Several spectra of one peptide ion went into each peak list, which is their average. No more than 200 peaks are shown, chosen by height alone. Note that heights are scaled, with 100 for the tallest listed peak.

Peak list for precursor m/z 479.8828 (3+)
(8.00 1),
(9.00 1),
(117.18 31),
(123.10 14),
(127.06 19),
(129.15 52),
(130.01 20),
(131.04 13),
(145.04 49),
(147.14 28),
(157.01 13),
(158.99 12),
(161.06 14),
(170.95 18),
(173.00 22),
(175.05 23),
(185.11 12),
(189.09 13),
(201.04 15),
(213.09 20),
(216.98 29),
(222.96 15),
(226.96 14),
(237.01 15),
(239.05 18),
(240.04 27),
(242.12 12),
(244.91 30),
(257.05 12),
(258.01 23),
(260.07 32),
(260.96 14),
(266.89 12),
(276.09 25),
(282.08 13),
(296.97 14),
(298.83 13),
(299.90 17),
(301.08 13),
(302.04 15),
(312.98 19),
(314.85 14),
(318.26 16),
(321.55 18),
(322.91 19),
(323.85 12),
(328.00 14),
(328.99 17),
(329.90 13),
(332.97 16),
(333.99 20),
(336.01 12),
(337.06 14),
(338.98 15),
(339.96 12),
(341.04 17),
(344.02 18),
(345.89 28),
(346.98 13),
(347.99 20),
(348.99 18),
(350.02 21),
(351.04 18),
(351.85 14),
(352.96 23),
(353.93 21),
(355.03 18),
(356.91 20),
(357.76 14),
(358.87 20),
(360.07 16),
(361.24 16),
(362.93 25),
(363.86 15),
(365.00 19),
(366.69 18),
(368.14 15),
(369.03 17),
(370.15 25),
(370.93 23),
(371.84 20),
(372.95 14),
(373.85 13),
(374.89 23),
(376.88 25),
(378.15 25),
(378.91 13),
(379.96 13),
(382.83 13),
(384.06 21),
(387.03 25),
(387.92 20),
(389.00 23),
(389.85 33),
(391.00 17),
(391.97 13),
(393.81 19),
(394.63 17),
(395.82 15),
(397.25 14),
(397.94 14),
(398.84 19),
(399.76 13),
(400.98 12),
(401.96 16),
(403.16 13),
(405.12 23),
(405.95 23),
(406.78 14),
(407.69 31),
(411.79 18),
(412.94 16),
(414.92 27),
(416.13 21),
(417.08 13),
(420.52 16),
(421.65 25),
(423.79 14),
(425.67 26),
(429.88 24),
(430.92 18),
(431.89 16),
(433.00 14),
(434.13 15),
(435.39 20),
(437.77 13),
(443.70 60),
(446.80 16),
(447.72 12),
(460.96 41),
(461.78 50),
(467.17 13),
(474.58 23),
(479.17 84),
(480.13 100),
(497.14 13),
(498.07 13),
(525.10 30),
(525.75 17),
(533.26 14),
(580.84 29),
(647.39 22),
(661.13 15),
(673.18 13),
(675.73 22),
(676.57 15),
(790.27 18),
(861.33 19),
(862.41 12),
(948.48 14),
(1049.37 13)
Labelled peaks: 147.14 [y1], 276.09 [y2], 405.12 [y3], 533.26 [y4], 790.27 [y6], 861.33 [y7], 948.48 [y8], 1049.37 [y9], 525.10 [y9²⁺], 647.39 [y11²⁺], 675.73 [y12²⁺], 145.04 [b2], 260.07 [b3], 117.18 [a2], 389.00 [b4 or b8²⁺], 862.41 [y7+i]
Proposed peptide: SGDETSAEQKEEK
Match confidence: confident
Modifications: none
Molecular formula: C56H92N16O28
Calculated monoisotopic mass: 1436.6267 Da
Bond coverage: 11 of 12
Order taken from the database: E8-Q9

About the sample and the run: Source species: Zea mays. Acquired with HCD fragmentation. Fragment tolerance: 0.5 m/z.